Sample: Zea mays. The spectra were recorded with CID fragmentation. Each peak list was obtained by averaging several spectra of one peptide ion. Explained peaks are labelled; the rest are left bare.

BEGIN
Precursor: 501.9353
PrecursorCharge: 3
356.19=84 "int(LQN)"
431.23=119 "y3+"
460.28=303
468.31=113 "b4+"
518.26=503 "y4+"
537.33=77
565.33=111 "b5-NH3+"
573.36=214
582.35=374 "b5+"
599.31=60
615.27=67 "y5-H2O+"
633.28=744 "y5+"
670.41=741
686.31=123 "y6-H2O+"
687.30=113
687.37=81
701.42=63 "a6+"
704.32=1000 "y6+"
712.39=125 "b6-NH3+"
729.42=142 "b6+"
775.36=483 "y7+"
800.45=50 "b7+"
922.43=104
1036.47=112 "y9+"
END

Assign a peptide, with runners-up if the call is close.
1. LLLQNFAADSQQR [99%]

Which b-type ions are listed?
b4, b5, b6 and b7.

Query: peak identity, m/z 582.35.
For m/z 582.35, the assignment is b5+: the first 5 residues (LLLQN), charge 1+.